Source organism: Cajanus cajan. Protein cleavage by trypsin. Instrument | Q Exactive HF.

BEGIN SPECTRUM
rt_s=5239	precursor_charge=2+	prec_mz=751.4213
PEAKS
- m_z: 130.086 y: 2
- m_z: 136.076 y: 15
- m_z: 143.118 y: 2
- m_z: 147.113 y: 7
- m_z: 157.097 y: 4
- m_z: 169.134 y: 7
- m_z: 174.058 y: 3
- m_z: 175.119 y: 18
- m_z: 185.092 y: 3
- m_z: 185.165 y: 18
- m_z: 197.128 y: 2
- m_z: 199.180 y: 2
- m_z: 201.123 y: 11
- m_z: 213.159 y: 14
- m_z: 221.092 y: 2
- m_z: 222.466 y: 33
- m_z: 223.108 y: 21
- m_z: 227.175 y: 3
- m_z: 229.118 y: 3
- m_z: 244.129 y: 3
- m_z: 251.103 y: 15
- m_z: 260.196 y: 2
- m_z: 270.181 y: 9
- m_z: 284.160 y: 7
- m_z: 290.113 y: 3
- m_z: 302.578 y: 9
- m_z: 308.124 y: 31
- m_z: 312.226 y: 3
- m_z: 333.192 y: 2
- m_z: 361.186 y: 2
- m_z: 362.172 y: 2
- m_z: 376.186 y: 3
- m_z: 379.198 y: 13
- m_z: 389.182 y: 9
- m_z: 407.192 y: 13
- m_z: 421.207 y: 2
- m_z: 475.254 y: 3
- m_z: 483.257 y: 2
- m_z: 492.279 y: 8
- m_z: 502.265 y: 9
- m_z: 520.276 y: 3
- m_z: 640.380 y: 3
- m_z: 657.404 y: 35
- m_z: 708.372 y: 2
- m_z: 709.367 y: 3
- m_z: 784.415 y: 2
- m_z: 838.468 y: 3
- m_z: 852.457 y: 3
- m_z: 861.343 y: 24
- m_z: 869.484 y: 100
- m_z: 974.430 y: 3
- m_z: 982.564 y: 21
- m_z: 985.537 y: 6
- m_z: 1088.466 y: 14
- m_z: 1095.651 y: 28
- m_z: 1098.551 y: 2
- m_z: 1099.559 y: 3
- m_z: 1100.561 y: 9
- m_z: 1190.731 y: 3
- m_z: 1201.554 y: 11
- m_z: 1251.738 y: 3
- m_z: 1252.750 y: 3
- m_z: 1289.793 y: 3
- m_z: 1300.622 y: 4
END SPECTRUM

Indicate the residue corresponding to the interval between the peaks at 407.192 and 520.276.
With a residue mass of 113.084, leucine or isoleucine (L/I) matches the gap of 113.084.

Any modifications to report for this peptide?
No modification to report.

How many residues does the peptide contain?
Length: 14 residues.

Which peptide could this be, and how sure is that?
SYGVLIPDQGIALR [0.99]

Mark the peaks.
175.119 → y1
657.404 → y6
869.484 → y8
982.564 → y9
1095.651 → y10
1251.738 → y12
251.103 → b2
308.124 → b3
407.192 → b4
520.276 → b5
640.380 → y6-NH3
852.457 → y8-NH3
290.113 → b3-H2O
389.182 → b4-H2O
502.265 → b5-H2O
223.108 → a2
379.198 → a4
492.279 → a5
157.097 → int GV
185.165 → int VL-CO
199.180 → int LI-CO
213.159 → int VL
221.092 → int YG
227.175 → int LI
270.181 → int GVL
136.076 → Imm-Y
1252.750 → y12 isotope

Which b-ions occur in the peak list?
b2, b3, b4 and b5.